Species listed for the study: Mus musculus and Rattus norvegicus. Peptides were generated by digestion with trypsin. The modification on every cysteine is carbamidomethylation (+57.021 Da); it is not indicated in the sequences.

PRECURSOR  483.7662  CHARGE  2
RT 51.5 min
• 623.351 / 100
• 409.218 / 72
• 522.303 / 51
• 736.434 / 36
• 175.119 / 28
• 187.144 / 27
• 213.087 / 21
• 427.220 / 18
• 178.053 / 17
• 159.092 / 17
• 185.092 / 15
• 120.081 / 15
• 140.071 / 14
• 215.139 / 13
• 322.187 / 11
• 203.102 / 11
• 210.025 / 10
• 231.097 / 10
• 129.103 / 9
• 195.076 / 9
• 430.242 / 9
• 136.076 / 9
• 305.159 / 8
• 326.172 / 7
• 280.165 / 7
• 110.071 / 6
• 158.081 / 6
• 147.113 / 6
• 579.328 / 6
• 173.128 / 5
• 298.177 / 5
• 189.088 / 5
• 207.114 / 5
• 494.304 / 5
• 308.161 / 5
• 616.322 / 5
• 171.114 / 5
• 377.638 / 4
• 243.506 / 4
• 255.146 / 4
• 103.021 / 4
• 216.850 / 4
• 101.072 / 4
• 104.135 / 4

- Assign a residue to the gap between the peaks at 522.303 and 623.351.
  A difference of 101.048 is observed; it matches threonine (T), residue mass 101.048.

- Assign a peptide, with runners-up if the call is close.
  - ETITLSFR (99%)

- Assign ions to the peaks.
  Imm-F at 120.081; y1 at 175.119; internal TI-CO at 187.144; a2 at 203.102; b2-H2O at 213.087; internal TI at 215.139; b2 at 231.097; y2-NH3 at 305.159; y2 at 322.187; b3-H2O at 326.172; y3 at 409.218; b4-H2O at 427.220; y4 at 522.303; y5 at 623.351; y6 at 736.434